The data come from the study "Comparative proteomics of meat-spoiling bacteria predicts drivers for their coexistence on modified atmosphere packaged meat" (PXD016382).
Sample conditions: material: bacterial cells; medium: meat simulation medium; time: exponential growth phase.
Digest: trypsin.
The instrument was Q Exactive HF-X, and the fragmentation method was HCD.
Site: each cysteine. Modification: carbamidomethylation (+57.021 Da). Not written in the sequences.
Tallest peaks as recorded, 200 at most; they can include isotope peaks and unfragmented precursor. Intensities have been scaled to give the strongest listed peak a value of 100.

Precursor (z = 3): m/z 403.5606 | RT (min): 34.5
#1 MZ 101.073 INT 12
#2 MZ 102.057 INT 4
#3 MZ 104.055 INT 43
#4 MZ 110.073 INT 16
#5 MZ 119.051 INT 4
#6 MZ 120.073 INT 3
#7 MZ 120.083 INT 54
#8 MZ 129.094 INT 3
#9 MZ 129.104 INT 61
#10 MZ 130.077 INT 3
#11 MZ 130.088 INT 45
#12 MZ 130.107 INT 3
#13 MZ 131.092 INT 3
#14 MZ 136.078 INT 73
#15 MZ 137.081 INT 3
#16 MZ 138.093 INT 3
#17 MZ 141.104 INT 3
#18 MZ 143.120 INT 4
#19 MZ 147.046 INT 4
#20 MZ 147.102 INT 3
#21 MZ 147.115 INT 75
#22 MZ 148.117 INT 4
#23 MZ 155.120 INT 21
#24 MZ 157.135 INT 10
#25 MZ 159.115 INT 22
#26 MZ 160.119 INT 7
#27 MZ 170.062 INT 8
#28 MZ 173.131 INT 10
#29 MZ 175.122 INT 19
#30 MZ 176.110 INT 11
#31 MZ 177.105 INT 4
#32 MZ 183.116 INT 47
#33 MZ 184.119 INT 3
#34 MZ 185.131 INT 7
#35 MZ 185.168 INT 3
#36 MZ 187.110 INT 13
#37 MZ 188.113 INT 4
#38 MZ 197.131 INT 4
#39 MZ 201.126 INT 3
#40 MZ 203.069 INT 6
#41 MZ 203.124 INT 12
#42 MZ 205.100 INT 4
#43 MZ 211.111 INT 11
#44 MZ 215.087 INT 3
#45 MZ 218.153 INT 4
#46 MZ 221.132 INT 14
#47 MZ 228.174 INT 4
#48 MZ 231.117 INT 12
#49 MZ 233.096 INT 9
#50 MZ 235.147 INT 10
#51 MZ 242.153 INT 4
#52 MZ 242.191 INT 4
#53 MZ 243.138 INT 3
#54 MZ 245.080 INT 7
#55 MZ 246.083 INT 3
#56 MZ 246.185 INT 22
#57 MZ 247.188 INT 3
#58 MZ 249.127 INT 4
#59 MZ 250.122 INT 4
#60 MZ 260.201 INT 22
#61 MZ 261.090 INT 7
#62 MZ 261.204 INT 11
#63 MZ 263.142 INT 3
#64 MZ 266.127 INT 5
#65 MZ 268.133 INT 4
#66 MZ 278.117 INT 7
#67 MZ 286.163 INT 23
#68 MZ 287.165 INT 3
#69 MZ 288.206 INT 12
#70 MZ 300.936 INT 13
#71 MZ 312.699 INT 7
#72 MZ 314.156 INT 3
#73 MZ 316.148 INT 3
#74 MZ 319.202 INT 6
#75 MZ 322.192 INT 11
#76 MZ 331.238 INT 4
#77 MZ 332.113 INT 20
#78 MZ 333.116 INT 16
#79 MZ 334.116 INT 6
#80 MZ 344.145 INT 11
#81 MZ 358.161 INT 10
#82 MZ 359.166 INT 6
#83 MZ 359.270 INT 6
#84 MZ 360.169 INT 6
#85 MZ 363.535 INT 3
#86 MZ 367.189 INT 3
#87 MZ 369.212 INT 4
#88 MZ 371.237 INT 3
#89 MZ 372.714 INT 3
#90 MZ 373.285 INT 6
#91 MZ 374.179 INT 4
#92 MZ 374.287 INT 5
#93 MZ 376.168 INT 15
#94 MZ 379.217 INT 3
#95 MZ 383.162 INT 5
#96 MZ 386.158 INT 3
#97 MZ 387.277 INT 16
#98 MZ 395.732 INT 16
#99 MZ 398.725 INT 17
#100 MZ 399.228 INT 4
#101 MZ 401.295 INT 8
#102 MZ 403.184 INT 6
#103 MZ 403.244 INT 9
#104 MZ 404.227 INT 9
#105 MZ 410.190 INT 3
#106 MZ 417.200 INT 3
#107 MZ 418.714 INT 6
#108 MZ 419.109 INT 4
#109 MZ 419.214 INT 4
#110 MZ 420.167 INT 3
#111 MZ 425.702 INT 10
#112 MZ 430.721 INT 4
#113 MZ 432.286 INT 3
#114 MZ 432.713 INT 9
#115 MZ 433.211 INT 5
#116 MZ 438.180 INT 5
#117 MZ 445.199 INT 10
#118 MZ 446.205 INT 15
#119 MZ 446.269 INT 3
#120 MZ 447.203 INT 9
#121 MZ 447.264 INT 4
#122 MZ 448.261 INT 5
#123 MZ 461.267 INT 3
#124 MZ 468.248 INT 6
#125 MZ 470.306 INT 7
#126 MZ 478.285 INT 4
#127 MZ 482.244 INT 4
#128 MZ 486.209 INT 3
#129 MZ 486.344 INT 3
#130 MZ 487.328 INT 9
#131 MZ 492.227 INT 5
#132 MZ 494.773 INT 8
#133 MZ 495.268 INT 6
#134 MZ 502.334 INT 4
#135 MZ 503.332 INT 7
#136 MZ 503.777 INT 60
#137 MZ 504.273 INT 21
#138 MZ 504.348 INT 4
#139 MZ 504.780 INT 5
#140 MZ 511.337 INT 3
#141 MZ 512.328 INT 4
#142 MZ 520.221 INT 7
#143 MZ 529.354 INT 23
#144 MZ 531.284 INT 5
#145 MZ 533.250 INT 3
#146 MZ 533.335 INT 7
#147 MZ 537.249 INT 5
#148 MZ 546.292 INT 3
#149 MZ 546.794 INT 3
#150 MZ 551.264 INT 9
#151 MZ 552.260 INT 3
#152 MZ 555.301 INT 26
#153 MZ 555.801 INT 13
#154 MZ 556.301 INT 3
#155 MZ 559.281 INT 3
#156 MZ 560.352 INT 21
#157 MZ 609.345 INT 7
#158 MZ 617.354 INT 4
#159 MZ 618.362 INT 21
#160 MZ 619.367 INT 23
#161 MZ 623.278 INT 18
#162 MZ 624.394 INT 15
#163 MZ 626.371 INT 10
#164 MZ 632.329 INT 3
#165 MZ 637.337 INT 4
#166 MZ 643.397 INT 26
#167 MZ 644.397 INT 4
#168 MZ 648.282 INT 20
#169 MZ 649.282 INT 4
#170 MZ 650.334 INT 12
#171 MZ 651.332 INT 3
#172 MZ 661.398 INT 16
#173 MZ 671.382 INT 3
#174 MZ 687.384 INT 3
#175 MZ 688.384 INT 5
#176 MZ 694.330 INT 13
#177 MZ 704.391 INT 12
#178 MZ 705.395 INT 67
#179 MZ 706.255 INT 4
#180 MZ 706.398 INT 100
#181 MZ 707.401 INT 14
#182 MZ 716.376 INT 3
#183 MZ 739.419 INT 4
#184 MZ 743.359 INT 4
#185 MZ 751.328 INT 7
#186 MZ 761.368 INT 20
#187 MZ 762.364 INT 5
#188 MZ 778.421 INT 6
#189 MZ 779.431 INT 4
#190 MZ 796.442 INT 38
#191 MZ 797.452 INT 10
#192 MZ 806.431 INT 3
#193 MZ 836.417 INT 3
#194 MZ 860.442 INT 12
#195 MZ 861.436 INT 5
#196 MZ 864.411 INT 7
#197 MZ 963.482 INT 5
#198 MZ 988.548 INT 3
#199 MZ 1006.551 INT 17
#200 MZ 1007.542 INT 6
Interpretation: VMT(-18.01)VGDHQLVK, 90%
Modified residues: dehydration on T3; Formula: C53H89N15O15S; Calculated monoisotopic mass: 1207.6383 Da; Error: +17.9 ppm; Protein match: Glyceraldehyde-3-phosphate dehydrogenase (gap, A0A2R7ZY66); Organism: Carnobacterium divergens; Observed mass: 1207.660 Da
Ion assignments:
mz,ion
147.115,y1+
129.104,y1-H2O+
130.088,y1-NH3+
104.055,imm(M)
796.442,y7+
555.301,y10++
286.163,a3+
246.185,y2+
398.725,y7++
110.073,imm(H)
624.394,y5+
555.801,y10++ 13C
101.073,imm(Q)
203.124,a2+
231.117,b2+
425.702,b8++
797.452,y7+ 13C
487.328,y4+
470.306,y4-NH3+
312.699,y5++
359.270,y3+
778.421,y7-H2O+
438.180,int. GDHQ
963.482,b9+
448.261,y8++
482.244,b9++
478.285,int. HQLV
739.419,y6+
399.228,y7++ 13C
148.117,y1+ 13C
779.431,y7-H2O+ 13C
228.174,y2-H2O+
314.156,b3+
130.107,y1-H2O+ 13C
546.794,y10-NH3++
546.292,y10-H2O++
287.165,a3+ 13C
131.092,y1-NH3+ 13C
556.301,y10++ 13C2
379.217,int. HQL
247.188,y2+ 13C